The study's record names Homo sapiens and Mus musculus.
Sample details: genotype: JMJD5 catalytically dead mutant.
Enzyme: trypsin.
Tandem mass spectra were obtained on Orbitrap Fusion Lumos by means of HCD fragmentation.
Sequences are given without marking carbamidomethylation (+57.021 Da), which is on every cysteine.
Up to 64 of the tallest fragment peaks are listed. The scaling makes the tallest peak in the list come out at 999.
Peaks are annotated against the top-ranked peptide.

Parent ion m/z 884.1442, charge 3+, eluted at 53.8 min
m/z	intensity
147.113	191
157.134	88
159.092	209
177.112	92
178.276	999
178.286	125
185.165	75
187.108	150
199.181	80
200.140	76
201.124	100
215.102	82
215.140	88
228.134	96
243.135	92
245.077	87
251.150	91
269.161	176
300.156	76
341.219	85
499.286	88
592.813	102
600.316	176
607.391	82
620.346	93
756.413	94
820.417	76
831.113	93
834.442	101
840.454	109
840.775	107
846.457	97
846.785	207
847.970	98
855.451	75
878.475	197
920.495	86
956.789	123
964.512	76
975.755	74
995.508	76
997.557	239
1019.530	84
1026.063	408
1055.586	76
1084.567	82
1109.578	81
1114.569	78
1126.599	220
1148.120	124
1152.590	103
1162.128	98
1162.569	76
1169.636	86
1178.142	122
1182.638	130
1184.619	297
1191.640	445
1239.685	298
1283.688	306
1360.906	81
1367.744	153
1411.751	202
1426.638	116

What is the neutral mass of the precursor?
Multiplying (m/z − 1.00728) by 3 gives a neutral mass of 2649.411 Da.

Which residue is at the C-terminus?
Residue: leucine or isoleucine (L/I).

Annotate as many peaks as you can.
187.11 (a(2)) | 200.14 (int(VQ-CO)) | 201.12 (int(IS)) | 215.10 (b(2)) | 215.14 (int(LE-CO)) | 228.13 (int(VQ)) | 243.14 (int(LE)) | 251.15 (y(2)-H2O) | 269.16 (y(2)) | 341.22 (int(VQL)) | 499.29 (y(8)++) | 592.81 (b(10)++) | 600.32 (y(5)) | 620.35 (y(10)++) | 756.41 (y(6)) | 846.46 (y(14)-NH3++) | 855.45 (b(7)) | 878.48 (precursor-NH3+++) | 997.56 (y(8)) | 1026.06 (b(17)++) | 1055.59 (b(9)) | 1109.58 (y(9)-NH3) | 1126.60 (y(9)) | 1148.12 (b(19)++) | 1162.13 (y(19)++) | 1182.64 (b(20)-H2O++) | 1184.62 (b(10)) | 1191.64 (b(20)++) | 1239.69 (y(10)) | 1283.69 (b(11)) | 1367.74 (y(11)) | 1411.75 (b(12))

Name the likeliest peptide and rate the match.
DVLEERISLEVQLEQLRPFSHL
Posterior probability: 0.99

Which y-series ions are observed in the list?
y2, y5, y6, y8, y9, y10, y11 and y19.

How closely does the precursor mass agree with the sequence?
Calculated m/z: 884.1448; error: -0.7 ppm.

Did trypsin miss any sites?
Cleavage did not occur after R6; the total is 1.